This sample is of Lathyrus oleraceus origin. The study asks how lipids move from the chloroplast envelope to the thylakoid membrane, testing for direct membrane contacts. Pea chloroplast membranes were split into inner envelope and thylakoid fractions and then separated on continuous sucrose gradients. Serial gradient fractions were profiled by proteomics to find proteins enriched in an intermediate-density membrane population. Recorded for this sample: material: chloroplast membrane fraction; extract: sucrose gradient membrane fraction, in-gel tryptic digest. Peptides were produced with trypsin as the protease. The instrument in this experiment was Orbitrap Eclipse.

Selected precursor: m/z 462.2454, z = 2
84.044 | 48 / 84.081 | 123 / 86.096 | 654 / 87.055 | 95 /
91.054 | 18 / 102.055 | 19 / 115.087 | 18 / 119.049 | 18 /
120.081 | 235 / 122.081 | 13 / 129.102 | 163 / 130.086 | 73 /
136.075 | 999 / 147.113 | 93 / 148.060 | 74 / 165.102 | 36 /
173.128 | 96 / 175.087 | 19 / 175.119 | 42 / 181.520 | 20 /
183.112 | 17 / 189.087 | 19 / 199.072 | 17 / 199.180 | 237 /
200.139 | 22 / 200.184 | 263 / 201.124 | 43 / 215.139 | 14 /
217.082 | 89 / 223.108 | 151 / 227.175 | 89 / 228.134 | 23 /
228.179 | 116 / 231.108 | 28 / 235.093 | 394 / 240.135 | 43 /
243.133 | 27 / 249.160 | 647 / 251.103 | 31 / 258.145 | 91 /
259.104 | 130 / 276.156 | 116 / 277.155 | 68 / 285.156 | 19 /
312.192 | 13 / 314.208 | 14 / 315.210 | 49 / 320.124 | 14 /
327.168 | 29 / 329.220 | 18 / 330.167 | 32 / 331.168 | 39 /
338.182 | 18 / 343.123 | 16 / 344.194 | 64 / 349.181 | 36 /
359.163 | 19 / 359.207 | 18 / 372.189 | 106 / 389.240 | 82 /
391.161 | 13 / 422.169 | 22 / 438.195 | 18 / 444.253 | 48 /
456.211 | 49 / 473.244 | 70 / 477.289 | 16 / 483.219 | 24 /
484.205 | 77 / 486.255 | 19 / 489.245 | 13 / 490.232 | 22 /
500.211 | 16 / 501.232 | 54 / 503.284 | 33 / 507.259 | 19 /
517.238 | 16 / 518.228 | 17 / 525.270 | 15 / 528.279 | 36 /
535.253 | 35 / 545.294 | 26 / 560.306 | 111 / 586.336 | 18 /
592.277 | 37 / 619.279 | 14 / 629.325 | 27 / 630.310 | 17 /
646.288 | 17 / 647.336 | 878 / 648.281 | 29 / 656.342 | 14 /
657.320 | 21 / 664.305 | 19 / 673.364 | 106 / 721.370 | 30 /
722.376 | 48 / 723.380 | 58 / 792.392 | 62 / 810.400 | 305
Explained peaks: y1 147.113; y2 276.156; y3 389.240; y4 503.284; y5 560.306; y6 647.336; y7 810.400; b2 277.155; b5 535.253; y1-H2O 129.102; y1-NH3 130.086; y2-H2O 258.145; y4-NH3 486.255; y6-H2O 629.325; y6-NH3 630.310; y7-H2O 792.392; b5-H2O 517.238; b5-NH3 518.228; a2 249.160; a5 507.259; int(NL-CO) 200.139; int(LE-CO) 215.139; int(YS-CO) 223.108; int(NL) 228.134; int(LE) 243.133; int(YS) 251.103; int(SGN) 259.104; int(GNL) 285.156; int(SGNL) 372.189; int(YSGN) 422.169; immonium E-H2O 84.044; immonium K-NH3 84.081; immonium L/I 86.096; immonium N 87.055; immonium E 102.055; immonium Y 136.075
Rank 1: LYSGNLEK
Posterior probability: 99%
PTMs: none; Theoretical neutral mass: 922.4760 Da; Error: +0.3 ppm; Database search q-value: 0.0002; Neutral mass: 922.476 Da